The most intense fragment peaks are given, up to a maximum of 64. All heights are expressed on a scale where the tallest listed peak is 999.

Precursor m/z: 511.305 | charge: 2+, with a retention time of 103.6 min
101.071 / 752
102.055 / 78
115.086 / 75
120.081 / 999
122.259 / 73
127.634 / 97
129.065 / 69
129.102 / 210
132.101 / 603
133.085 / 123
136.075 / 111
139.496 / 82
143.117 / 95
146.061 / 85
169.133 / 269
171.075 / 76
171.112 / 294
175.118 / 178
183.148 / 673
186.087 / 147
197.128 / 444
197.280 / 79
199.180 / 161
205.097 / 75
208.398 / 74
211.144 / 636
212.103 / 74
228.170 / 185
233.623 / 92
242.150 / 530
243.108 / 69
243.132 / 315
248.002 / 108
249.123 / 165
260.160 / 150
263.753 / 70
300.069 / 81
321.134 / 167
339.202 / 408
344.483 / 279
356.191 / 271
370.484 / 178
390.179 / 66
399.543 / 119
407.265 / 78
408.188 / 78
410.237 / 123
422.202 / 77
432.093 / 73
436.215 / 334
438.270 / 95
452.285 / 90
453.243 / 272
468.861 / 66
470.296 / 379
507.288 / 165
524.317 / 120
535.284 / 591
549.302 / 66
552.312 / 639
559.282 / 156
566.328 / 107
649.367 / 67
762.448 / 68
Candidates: {"LGANPVPLQL": "99%"}
Matched intensity: 46% | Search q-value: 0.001 | Peptide ends: one end was not made by the enzyme
Marked peaks:
101.07 → immonium Q
132.10 → y1
143.12 → a2
171.11 → b2
242.15 → b3
243.11 → int(GAN)
243.13 → y2-NH3
260.16 → y2
339.20 → int(PLQ)
356.19 → b4
407.27 → int(PVPL)
436.22 → b5-NH3
438.27 → int(VPLQ)
452.29 → y4-H2O
453.24 → b5
470.30 → y4
524.32 → a6
535.28 → b6-NH3
552.31 → b6
649.37 → b7
762.45 → b8

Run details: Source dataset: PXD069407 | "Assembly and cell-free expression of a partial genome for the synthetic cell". The sample: material: cell-free expression reaction (PURE system); time: 16 h at 37 °C; extract: tryptic digest. The peptides result from digestion with trypsin. The peptides were measured on Q Exactive.